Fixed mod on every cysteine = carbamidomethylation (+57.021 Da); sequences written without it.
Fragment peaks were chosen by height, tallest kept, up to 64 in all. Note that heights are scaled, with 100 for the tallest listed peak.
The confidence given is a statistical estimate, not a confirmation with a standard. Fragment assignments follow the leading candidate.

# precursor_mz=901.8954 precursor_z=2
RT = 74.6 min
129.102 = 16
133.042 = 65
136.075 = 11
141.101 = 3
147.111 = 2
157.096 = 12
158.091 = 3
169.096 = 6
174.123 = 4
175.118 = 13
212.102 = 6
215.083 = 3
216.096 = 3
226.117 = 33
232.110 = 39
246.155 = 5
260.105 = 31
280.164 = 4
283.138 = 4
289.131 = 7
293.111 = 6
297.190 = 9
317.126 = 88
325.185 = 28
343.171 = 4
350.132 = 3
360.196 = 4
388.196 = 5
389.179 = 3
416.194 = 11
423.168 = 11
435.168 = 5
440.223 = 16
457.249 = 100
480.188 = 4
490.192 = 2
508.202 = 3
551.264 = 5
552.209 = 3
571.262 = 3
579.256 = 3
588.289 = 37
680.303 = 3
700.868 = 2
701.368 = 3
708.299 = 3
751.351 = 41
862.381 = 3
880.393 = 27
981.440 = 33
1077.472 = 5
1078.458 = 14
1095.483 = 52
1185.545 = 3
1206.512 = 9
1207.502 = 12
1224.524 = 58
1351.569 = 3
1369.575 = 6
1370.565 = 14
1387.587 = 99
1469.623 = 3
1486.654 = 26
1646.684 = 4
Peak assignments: {"y1": 175.118, "y2": 246.155, "y3": 360.196, "y4": 457.249, "y5": 588.289, "y6": 751.351, "y7": 880.393, "y8": 981.440, "y9": 1095.483, "y10": 1224.524, "y11": 1387.587, "y12": 1486.654, "y13": 1646.684, "b2": 157.096, "b3": 317.126, "b4": 416.194, "b5": 579.256, "b6": 708.299, "y1-NH3": 158.091, "y3-NH3": 343.171, "y4-NH3": 440.223, "y5-NH3": 571.262, "y7-H2O": 862.381, "y9-H2O": 1077.472, "y9-NH3": 1078.458, "y10-H2O": 1206.512, "y10-NH3": 1207.502, "y11-H2O": 1369.575, "y11-NH3": 1370.565, "y12-NH3": 1469.623, "a2": 129.102, "a3": 289.131, "a4": 388.196, "a5": 551.264, "a6": 680.303, "internal PN": 212.102, "internal NT": 216.096, "internal VC-CO": 232.110, "internal VC": 260.105, "internal PNA": 283.138, "internal YE": 293.111, "internal CVY": 423.168, "internal YENT": 508.202, "internal CVYE": 552.209, "immonium C(cam)": 133.042, "immonium Y": 136.075}
Putative IDs:
1) GVCVYENTEYMPNAR	near certain, 99%
Formula: C76H115N21O26S2 | Calculated monoisotopic mass: 1801.7764 Da | Precursor error: -0.1 ppm | Share of listed intensity explained: 89% | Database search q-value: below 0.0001 | Protein match: Uncharacterized protein (A0A671UBK6) | Residues: 577-591 | Organism: Sparus aurata

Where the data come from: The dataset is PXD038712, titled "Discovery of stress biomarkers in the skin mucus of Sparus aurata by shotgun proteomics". Species: Sparus aurata. Recorded for this sample: material: skin mucus; treatment: hypoxia. Digest: trypsin. The spectra were recorded on Q Exactive.